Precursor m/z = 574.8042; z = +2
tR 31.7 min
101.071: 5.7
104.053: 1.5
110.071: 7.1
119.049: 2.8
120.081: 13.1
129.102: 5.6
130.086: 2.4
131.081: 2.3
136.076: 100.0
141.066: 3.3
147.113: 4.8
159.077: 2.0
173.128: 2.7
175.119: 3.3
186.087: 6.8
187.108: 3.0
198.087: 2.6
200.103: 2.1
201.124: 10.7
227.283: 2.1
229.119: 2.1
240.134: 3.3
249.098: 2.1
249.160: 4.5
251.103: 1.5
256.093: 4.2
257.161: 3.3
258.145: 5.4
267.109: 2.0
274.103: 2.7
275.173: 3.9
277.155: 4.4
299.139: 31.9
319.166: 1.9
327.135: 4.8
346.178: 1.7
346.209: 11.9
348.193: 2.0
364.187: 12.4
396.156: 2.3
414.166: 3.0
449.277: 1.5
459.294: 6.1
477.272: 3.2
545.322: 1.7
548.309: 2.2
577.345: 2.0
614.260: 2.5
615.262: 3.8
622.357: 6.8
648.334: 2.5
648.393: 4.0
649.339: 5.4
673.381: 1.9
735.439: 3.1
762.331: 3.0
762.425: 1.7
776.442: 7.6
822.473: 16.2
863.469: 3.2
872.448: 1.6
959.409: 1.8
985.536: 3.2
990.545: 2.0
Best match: YYSLYIAQK - almost certain
PTMs: none
Cleavages seen: 8 of 8
Fragment ions: 101.071 -> Imm-Q, 129.102 -> y1-18, 130.086 -> y1-17, 136.076 -> Imm-Y, 147.113 -> y1, 173.128 -> SL-28 internal, 200.103 -> AQ internal, 201.124 -> SL internal, 249.160 -> LY-28 internal, 251.103 -> YS internal, 257.161 -> y2-18, 258.145 -> y2-17, 275.173 -> y2, 277.155 -> LY internal, 299.139 -> a2, 327.135 -> b2, 346.178 -> YSL-18 internal, 346.209 -> y3, 348.193 -> YIA internal, 364.187 -> YSL internal, 396.156 -> b3-18, 414.166 -> b3, 459.294 -> y4, 477.272 -> SLYI internal, 622.357 -> y5, 735.439 -> y6, 822.473 -> y7, 985.536 -> y8

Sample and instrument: Protease: trypsin. Fragmented using HCD.